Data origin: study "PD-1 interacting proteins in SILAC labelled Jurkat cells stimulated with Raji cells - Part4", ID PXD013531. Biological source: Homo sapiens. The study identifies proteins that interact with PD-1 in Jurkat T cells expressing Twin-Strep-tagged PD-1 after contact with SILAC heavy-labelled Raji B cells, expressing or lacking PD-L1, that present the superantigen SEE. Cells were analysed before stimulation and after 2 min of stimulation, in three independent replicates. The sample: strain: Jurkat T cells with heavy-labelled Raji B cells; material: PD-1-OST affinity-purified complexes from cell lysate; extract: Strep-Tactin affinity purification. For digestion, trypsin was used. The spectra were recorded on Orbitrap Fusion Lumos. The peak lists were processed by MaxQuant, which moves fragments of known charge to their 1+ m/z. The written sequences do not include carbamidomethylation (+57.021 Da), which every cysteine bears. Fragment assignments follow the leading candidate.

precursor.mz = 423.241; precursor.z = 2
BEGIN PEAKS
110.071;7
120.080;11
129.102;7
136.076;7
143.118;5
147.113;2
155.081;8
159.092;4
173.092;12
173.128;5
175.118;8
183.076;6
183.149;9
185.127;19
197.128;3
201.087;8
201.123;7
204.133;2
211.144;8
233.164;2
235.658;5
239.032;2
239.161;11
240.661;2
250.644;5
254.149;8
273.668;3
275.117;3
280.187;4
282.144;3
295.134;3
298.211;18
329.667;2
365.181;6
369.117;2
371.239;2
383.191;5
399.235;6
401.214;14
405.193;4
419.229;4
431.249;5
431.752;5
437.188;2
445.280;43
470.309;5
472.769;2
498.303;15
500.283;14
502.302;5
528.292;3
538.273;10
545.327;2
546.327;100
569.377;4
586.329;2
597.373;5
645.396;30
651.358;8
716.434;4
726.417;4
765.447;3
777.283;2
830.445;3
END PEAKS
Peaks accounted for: {"y1": 185.13, "y2": 298.21, "y3": 445.28, "y4": 546.33, "y4^2": 273.67, "y5": 645.40, "y6": 716.43, "b2": 201.09, "b2-18": 183.08, "b3-18": 282.14, "b4-18": 383.19, "a2": 173.09, "internal VT-28": 173.13, "internal VT": 201.12, "internal AVTF": 419.23, "Imm-F": 120.08}
Peptide matches:
- EAVTFLR[Label:13C(6)15N(4)] (99%)
Intensity explained: 53% | Cleavages seen: 6 of 6 | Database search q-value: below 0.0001 | Source protein: Dihydrolipoyllysine-residue succinyltransferase component of 2-oxoglutarate dehydrogenase complex, mitochondrial (DLST, P36957) | Position in protein: 431-437 | Taxon: Homo sapiens | Measured neutral mass: 844.467 Da | Order not fixed by the main ion series: none